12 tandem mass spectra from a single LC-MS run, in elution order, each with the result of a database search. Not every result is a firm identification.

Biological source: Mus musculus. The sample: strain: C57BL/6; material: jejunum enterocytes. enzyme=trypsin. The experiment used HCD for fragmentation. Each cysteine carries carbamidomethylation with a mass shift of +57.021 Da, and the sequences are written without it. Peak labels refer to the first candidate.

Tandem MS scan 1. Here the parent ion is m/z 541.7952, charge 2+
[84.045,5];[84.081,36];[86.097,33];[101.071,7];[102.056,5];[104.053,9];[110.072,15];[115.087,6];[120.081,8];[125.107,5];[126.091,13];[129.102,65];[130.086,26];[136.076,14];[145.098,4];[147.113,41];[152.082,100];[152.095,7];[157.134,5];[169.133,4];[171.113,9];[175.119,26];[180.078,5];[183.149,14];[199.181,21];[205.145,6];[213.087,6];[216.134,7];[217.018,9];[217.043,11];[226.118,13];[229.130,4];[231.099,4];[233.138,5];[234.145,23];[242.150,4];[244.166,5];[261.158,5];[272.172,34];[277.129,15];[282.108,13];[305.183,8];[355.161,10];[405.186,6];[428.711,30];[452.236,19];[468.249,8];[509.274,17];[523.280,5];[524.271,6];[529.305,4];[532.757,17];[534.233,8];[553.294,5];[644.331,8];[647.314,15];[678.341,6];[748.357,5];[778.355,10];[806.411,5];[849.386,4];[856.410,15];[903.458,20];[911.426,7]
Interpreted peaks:
K-17 immonium	84.081
y2	272.172
L/I immonium	86.097
y7^2	428.711
y1	175.119
a2	199.181
y7	856.410
y5	644.331
E immonium	102.056
E-18 immonium	84.045
y4	529.305
What it could be:
  LLPDDKEPR | 0.35
  ILPDDKEPR | 0.35
I/L variants: identical fragment masses.

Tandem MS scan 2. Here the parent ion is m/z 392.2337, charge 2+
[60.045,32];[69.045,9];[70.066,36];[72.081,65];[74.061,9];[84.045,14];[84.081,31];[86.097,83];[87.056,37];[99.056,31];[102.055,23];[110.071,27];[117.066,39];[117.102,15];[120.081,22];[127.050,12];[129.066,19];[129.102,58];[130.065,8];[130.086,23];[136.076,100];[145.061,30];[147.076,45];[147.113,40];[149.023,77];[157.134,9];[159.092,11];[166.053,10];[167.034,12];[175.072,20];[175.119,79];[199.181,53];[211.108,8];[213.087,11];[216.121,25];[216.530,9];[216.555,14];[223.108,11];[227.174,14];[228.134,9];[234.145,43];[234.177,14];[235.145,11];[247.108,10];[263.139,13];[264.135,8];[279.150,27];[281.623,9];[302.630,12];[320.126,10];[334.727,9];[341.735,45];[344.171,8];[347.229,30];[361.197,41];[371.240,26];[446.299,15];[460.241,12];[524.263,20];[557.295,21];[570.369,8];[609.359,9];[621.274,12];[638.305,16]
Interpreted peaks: nothing assigned
What it could be: no reliable match

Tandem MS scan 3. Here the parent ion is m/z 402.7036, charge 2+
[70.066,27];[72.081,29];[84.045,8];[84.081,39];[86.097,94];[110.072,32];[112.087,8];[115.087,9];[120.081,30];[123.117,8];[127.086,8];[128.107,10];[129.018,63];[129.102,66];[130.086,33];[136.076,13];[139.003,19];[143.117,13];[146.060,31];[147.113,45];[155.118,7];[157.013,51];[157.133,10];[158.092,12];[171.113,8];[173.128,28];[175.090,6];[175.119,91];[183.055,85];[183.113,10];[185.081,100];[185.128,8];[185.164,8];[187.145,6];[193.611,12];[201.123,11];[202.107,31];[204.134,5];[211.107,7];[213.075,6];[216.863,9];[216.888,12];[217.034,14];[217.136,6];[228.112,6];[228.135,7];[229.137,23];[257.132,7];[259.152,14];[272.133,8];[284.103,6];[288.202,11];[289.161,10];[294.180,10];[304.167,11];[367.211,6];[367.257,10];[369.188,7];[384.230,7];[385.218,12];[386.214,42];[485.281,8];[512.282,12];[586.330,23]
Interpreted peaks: nothing assigned
What it could be: unidentified

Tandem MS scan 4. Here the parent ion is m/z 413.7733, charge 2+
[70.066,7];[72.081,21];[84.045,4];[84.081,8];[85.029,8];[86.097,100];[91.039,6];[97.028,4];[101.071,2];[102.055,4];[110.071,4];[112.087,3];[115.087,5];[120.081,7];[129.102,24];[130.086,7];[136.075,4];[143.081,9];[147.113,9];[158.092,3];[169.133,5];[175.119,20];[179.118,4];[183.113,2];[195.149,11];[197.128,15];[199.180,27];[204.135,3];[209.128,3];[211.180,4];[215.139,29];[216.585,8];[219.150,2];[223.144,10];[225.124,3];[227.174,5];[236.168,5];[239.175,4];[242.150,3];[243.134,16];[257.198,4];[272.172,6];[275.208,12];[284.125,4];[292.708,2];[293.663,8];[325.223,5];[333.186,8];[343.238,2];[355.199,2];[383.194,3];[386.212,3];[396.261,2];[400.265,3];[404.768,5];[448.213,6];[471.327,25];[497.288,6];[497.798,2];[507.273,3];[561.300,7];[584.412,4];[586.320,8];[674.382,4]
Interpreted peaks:
L/I immonium	86.097
a2	215.139
internal LL-28	199.180
y4	471.327
y1-18	129.102
V immonium	72.081
b2	243.134
internal PV	197.128
y2	275.208
y1	147.113
K-17 immonium	84.081
y1-17	130.086
P immonium	70.066
internal PV-28	169.133
parent-18^2	404.768
y4^2	236.168
internal PVK	325.223
internal LL	227.174
E-18 immonium	84.045
y5	584.412
a1	102.055
y2-18	257.198
b2-18	225.124
y5^2	292.708
What it could be:
  ELLPVKK | 0.35

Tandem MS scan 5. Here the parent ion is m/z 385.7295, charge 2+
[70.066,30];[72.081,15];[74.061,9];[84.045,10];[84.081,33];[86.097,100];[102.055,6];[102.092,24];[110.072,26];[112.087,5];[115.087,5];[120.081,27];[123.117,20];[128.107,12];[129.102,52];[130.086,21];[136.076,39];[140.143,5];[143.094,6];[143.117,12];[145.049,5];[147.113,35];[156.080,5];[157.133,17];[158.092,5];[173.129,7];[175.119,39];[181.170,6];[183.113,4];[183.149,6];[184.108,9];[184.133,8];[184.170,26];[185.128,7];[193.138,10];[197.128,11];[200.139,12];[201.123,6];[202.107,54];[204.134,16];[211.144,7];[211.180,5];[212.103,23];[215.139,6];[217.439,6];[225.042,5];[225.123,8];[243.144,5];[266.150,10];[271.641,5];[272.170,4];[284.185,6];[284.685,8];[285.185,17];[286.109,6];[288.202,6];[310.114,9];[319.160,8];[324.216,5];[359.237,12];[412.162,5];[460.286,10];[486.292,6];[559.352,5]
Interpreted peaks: nothing assigned
What it could be: no reliable match

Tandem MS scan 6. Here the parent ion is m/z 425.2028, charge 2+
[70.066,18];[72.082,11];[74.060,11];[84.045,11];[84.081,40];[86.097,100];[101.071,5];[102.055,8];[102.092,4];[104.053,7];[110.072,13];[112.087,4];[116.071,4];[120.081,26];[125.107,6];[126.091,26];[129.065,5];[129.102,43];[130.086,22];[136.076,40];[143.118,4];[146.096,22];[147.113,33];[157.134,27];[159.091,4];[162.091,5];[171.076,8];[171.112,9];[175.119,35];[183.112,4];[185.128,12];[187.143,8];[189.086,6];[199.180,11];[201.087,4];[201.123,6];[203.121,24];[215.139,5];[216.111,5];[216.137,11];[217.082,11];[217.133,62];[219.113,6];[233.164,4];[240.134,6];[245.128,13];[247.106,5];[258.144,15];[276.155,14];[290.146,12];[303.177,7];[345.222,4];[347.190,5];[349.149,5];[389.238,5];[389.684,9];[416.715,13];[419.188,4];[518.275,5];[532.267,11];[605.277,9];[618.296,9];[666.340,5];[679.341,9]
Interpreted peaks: nothing assigned
What it could be: unidentified

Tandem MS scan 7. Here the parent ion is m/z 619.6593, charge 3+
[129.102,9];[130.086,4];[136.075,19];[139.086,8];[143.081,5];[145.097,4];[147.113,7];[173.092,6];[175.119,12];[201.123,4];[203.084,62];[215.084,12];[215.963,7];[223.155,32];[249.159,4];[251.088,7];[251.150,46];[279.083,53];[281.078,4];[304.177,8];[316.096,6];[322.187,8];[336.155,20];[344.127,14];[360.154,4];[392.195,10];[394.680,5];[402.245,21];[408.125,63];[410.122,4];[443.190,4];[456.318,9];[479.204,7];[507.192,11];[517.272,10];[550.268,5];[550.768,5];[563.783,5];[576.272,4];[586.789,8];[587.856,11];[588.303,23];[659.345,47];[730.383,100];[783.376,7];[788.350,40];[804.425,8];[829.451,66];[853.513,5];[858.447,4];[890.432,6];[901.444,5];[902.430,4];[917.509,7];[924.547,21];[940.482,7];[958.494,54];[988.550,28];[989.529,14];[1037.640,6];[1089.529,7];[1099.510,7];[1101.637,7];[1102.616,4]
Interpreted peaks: nothing assigned
What it could be: no peptide assigned
Seems to contain ions of: M(ox)MEVAAADVQR, charge 2, m/z 618.79; its peaks: y1 175.119, b2 279.083, y3 402.245, b3 408.125, b4 507.192, y4 517.272, y6 659.345, y7 730.383, y8 829.451, y9 958.494, y10 1089.529

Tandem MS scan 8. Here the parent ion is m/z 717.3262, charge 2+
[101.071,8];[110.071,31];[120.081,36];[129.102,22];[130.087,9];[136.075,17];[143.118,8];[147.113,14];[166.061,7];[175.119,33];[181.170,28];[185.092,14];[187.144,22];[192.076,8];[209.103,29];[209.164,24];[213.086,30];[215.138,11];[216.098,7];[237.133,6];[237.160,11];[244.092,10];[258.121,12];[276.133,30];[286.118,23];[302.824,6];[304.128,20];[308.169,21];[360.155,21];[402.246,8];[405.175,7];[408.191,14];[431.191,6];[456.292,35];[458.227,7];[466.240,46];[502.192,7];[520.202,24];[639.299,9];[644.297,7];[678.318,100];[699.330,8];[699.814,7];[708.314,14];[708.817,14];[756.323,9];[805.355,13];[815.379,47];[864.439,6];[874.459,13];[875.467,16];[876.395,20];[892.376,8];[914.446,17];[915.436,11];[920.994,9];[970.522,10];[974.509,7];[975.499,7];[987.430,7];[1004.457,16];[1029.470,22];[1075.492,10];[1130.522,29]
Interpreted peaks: nothing assigned
What it could be: no reliable match

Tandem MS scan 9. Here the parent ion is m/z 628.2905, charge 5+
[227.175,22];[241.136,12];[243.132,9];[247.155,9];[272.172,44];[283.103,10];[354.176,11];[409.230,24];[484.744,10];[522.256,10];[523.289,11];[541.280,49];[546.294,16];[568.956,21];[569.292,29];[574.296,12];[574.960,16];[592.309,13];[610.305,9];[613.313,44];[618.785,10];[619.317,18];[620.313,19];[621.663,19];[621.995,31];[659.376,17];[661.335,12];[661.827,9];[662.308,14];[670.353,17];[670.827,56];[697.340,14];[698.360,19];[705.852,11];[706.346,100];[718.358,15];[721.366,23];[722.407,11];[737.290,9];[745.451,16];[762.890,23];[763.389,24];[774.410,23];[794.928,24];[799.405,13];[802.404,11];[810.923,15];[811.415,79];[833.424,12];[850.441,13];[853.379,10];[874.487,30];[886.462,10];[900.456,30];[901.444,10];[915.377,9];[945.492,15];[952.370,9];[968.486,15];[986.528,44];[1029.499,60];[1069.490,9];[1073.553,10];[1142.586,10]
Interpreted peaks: nothing assigned
What it could be: none found

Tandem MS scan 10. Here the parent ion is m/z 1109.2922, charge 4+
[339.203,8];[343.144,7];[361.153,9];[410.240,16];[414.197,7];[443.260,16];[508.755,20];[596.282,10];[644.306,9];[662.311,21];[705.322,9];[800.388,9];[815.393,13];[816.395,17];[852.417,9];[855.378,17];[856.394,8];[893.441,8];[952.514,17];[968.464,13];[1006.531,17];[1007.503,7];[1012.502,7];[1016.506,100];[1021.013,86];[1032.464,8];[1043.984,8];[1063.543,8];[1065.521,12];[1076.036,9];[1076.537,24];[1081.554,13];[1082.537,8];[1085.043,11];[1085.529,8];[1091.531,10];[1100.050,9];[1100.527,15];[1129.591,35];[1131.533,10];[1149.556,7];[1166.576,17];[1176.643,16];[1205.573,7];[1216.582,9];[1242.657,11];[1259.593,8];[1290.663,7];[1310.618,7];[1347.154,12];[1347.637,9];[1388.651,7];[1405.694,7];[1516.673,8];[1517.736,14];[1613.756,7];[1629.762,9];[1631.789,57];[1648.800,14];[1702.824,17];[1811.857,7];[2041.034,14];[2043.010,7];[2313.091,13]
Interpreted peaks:
y20^2	1021.013
y15	1631.789
y10	1076.537
b6	662.311
y15^2	816.395
y16	1702.824
y22^2	1166.576
internal PAGLA	410.240
y20	2041.034
y21^2	1085.043
b11	1131.533
b6-18	644.306
y21-18^2	1076.036
internal ICS	361.153
y8	800.388
b15	1629.762
internal PAGL	339.203
b12	1259.593
b14	1516.673
b10	1032.464
y13	1405.694
b4	414.197
y11	1205.573
y20-17^2	1012.502
internal ICS-18	343.144
What it could be:
  EQGVTFPSGEVQEQLICSLYQPAGLAPESLEYIEAHGTGTK | 0.90
PTMs: only the fixed ones
Theoretical neutral mass: 4433.1373 Da
Precursor error: +0.5 ppm
Explained intensity: 43%
Bond coverage: 16 of 40

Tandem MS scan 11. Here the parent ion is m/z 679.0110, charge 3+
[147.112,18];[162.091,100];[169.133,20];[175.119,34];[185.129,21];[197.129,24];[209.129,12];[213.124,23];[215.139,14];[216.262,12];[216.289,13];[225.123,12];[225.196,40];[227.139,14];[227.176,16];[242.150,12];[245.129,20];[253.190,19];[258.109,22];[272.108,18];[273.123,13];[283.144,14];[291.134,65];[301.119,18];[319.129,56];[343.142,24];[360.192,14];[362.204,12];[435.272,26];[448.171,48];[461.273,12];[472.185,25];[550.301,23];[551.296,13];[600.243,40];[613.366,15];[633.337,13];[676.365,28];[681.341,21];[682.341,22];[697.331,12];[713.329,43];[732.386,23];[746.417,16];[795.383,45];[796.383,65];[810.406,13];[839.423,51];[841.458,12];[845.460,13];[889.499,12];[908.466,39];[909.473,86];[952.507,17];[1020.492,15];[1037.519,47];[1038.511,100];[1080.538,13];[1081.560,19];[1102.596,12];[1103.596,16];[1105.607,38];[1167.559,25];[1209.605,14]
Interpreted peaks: nothing assigned
What it could be: unidentified

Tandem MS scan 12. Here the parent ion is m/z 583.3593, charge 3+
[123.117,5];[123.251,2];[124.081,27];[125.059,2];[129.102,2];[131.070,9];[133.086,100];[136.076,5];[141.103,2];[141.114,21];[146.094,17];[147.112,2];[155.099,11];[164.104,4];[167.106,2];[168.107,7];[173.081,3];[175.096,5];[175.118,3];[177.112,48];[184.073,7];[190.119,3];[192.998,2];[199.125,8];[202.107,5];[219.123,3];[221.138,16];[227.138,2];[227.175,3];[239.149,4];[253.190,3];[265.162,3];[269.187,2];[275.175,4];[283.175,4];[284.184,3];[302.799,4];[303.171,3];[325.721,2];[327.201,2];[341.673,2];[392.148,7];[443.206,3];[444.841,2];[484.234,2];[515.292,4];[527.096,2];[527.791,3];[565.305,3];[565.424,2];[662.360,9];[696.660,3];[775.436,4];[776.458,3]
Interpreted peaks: nothing assigned
What it could be: none found